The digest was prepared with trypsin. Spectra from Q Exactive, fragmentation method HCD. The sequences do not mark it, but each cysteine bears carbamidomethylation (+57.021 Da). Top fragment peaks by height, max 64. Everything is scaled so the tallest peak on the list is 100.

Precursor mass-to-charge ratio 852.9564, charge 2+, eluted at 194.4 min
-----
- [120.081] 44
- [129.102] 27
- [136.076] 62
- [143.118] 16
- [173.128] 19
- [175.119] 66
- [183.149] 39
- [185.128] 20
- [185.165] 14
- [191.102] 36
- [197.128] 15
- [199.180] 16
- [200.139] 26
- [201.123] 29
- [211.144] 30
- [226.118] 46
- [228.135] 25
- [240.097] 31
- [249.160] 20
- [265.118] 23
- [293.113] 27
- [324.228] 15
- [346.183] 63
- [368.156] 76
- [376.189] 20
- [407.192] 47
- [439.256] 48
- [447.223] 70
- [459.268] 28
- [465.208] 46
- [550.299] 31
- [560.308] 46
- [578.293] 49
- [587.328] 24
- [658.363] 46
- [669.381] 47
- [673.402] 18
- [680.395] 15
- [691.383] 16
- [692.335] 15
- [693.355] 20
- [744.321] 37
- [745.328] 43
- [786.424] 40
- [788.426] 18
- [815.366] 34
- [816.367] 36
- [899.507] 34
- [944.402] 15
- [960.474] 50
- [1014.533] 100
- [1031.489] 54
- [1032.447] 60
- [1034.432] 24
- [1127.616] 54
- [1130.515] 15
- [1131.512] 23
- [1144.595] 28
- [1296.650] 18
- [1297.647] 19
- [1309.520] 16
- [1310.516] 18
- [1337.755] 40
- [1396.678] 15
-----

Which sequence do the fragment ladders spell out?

Precursor m/z 852.9564, charge 2+, neutral mass 1703.898 Da.

y ions read from the C-terminal end; the starting point is water plus a proton (19.018):
y1 175.119: +156.101 = R
y? 346.183: +171.064 = possibly G + N
y? 459.268: +113.085 = L/I
y? 587.328: +128.060 = Q
y? 658.363: +71.035 = A
y? 786.424: +128.061 = Q
y? 899.507: +113.083 = L/I
y? 1014.533: +115.026 = D
y? 1127.616: +113.083 = L/I
y? 1337.755: +210.139 = possibly L/I + P
Delta (MH+ - last y): 367.15 = unidentified residues

Start at 1.007 (a proton) and follow the b series from the N-terminus:
b? 240.097: +239.090 = unidentified residues
b? 368.156: +128.059 = Q
b? 465.208: +97.052 = P
b? 578.293: +113.085 = L/I
b? 691.383: +113.090 = L/I

The steps fix [239.090]QPLLDLQAQL[171.064]R, where a mass stands for residues that they leave open. L stands for leucine or isoleucine, which have the same mass.

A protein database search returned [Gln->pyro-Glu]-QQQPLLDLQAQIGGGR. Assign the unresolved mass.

- [Gln->pyro-Glu]-QQ: calculated 239.091, observed 239.090
- GGG: calculated 171.064, observed 171.064
Peptide mass: 1703.895 Da (calculated).

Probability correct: 99%
What each peak is: 175.119 is y_1, 228.135 is internal IGG, 240.097 is b_2, 324.228 is internal PLL, 346.183 is y_4, 368.156 is b_3, 439.256 is internal PLLD, 459.268 is y_5, 465.208 is b_4, 550.299 is a_5, 578.293 is b_5, 587.328 is y_6, 658.363 is y_7, 669.381 is y_13 2+, 680.395 is internal PLLDLQ, 691.383 is b_6, 786.424 is y_8, 899.507 is y_9, 1014.533 is y_10, 1127.616 is y_11, 1337.755 is y_13